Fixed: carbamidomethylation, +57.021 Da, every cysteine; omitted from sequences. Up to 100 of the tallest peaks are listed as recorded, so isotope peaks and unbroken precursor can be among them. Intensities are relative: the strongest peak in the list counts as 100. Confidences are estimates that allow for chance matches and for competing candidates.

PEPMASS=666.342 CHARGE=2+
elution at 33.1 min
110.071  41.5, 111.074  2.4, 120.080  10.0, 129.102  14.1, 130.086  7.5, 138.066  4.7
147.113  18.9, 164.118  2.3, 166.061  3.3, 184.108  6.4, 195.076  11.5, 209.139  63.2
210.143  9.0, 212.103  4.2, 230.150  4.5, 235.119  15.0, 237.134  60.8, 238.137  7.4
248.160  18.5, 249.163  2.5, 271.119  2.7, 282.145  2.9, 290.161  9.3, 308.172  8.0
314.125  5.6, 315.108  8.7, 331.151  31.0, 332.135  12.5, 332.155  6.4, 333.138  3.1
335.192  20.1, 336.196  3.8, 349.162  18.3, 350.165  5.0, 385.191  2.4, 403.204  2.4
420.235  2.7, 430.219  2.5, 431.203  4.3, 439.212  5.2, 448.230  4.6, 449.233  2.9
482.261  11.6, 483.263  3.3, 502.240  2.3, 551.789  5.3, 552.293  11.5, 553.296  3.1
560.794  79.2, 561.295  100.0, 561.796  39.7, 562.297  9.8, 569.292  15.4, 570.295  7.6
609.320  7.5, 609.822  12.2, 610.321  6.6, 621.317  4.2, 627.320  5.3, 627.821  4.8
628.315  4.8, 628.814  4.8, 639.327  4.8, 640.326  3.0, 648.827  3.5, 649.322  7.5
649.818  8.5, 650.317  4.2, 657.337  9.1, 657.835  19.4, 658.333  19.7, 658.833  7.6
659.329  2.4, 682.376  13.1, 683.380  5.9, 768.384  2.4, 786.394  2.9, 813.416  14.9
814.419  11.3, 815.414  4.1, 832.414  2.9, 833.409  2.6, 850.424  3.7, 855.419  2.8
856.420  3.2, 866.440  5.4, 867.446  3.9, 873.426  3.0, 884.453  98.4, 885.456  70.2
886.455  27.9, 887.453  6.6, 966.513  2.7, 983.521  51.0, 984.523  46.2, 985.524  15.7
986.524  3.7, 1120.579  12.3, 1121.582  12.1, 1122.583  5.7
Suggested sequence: NPHVAMLSFSTK - very strong, 99%
Mods: none
Explained intensity: 85%
Neutral mass: 1330.669 Da
Ions assigned: [(147.11, "y1"), (248.16, "y2"), (335.19, "y3"), (482.26, "y4"), (569.29, "y5"), (682.38, "y6"), (813.42, "y7"), (884.45, "y8"), (983.52, "y9"), (1120.58, "y10"), (560.79, "y10++"), (609.32, "y11++"), (212.10, "b2"), (349.16, "b3"), (448.23, "b4"), (850.42, "b8"), (129.10, "y1-H2O"), (130.09, "y1-NH3"), (230.15, "y2-H2O"), (866.44, "y8-H2O"), (551.79, "y10-H2O++"), (195.08, "b2-NH3"), (331.15, "b3-H2O"), (332.14, "b3-NH3"), (430.22, "b4-H2O"), (431.20, "b4-NH3"), (502.24, "b5-NH3"), (832.41, "b8-H2O"), (184.11, "a2"), (420.24, "a4"), (657.34, "precursor-H2O++"), (209.14, "internal-HV-CO"), (235.12, "internal-PH"), (237.13, "internal-HV"), (308.17, "internal-HVA"), (439.21, "internal-HVAM"), (110.07, "immonium H"), (120.08, "immonium F"), (111.07, "immonium H iso1"), (210.14, "internal-HV-CO iso1"), (238.14, "internal-HV iso1"), (249.16, "y2 iso1"), (332.16, "b3-H2O iso1"), (333.14, "b3-NH3 iso1"), (336.20, "y3 iso1"), (350.17, "b3 iso1"), (449.23, "b4 iso1"), (483.26, "y4 iso1"), (561.30, "y10++ iso1"), (561.80, "y10++ iso2"), (562.30, "y10++ iso3"), (570.30, "y5 iso1"), (683.38, "y6 iso1"), (814.42, "y7 iso1"), (867.45, "y8-H2O iso1"), (885.46, "y8 iso1"), (886.46, "y8 iso2"), (887.45, "y8 iso3"), (984.52, "y9 iso1"), (985.52, "y9 iso2"), (986.52, "y9 iso3"), (1121.58, "y10 iso1"), (1122.58, "y10 iso2")]

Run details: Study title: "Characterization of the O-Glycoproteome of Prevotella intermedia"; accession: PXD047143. Species of origin: Prevotella intermedia ATCC 25611 = DSM 20706. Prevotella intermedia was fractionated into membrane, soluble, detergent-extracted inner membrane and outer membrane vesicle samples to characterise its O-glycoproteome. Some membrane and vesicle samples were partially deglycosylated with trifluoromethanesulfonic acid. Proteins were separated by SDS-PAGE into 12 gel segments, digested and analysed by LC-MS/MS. Recorded for this sample: strain: ATCC 25611. Enzymatic digestion was performed using trypsin. Data acquired on Orbitrap Fusion Lumos.